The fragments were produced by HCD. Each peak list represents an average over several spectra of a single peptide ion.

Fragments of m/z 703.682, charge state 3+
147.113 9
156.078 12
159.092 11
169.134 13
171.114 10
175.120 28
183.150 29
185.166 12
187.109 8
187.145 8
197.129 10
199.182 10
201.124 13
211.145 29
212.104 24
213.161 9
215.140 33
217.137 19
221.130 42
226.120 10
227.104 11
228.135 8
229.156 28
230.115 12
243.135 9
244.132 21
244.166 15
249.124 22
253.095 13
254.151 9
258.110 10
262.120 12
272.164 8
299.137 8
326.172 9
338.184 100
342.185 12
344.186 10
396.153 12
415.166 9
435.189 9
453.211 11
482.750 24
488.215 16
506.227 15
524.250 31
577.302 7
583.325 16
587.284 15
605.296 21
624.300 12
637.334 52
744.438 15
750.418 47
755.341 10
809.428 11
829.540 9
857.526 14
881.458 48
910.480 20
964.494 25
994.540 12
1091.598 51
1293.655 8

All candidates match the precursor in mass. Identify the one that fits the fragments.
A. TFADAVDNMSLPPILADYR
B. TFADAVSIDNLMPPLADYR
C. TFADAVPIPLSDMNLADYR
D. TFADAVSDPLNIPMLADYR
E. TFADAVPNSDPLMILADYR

Option E: TFADAVPNSDPLMILADYR. Series b and y, matched ions: 11 for A, 10 for B, 10 for C, 10 for D and 14 for E.

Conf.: very high, 99%
Fragment annotation: 169.134 internal VP-CO | 171.114 internal AV | 175.120 y1 | 183.150 internal PL-CO | 197.129 internal VP | 211.145 internal PL | 212.104 internal PN | 221.130 a2 | 249.124 b2 | 258.110 internal ADA | 299.137 internal PNS | 326.172 internal DPL | 338.184 y2 | 342.185 internal PLM | 435.189 b4 | 453.211 y3 | 488.215 b5-H2O | 506.227 b5 | 524.250 y4 | 577.302 a6 | 587.284 b6-H2O | 605.296 b6 | 624.300 internal PNSDPL | 637.334 y5 | 750.418 y6 | 881.458 y7 | 994.540 y8 | 1091.598 y9 | 1293.655 y11